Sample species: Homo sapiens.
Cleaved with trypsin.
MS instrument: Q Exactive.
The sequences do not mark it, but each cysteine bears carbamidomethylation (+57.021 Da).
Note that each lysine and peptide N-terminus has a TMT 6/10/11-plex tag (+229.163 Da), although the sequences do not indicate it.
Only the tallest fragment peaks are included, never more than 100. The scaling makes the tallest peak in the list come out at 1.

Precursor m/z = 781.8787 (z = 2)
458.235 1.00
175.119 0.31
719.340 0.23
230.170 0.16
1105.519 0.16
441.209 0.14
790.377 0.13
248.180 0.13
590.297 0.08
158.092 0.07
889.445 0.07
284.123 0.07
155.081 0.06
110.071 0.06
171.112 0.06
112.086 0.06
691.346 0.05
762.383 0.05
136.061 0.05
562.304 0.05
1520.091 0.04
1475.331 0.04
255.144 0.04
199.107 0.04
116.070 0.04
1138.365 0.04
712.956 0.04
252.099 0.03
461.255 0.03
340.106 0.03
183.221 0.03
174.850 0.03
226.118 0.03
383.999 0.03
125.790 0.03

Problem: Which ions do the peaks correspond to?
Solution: 175.119 = y1 +R; 458.235 = y4 +PGE; 461.255 = b3 +SGS; 590.297 = b4 +E; 719.340 = b5 +E; 790.377 = b6 +A; 889.445 = b7 +V; 1105.519 = b9 +TD; 158.092 = y1-NH3; 441.209 = y4-NH3; 562.304 = a4; 691.346 = a5; 762.383 = a6; 155.081 = internal-PG; 171.112 = internal-AV; 284.123 = internal-PGE; 112.086 = immonium R-NH3; 230.170 = tag ion

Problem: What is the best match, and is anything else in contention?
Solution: SGSEEAVTDPGER, 0.99